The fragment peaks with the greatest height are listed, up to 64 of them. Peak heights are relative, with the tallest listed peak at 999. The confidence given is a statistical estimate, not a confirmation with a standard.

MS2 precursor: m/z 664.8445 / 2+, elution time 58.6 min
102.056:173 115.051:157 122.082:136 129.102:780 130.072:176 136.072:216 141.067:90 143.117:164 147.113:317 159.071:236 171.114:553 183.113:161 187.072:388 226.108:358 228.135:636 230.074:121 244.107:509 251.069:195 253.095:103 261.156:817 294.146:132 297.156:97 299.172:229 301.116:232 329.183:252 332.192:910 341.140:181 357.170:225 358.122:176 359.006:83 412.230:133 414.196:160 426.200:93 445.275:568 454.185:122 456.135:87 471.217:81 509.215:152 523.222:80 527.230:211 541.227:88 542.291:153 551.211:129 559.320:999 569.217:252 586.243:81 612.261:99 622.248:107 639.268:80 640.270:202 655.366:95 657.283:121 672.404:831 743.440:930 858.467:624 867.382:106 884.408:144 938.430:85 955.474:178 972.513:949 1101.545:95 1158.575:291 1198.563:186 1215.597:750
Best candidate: LGGENDALNLANK, secure, 99%
Modified residues: none; Elemental formula: C55H93N17O21; Theoretical neutral mass: 1327.6732 Da; Explained intensity: 75%; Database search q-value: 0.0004; Neutral mass: 1327.674 Da
Assignments: {"559.320": "y5", "972.513": "y9", "743.440": "y7", "332.192": "y3", "672.404": "y6", "261.156": "y2", "129.102": "y1-H2O", "1215.597": "y12", "228.135": "b3", "858.467": "y8", "445.275": "y4", "171.114": "b2", "187.072": "int GE", "147.113": "y1", "1158.575": "y11", "329.183": "a4", "569.217": "b6-NH3", "301.116": "int GEN", "299.172": "int ALN", "357.170": "b4", "1198.563": "y12-NH3", "955.474": "y9-NH3", "102.056": "E immonium", "143.117": "a2", "414.196": "int NDAL", "115.051": "int GG", "542.291": "y5-NH3", "884.408": "b9", "454.185": "b5-NH3", "657.283": "b7", "867.382": "b9-NH3", "655.366": "y6-NH3", "1101.545": "y10", "586.243": "b6", "471.217": "b5", "639.268": "b7-H2O"}

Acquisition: The biological source of the sample is Paramecium tetraurelia. The study examines the role of the Spt4-Spt5 elongation complex in germline non-coding transcription during meiosis in Paramecium tetraurelia. Cells expressing 3xFLAG-tagged Spt4mB or Spt5m, and control cells, were harvested at the start of the sexual cycle, and anti-FLAG pull-downs were analysed by mass spectrometry to identify interacting proteins. Sample details: material: whole-cell extract; time: beginning of sexual cycle (meiosis); medium: WGP medium, then starved; extract: anti-FLAG immunoprecipitate. The digestion used trypsin. MS used: Q Exactive.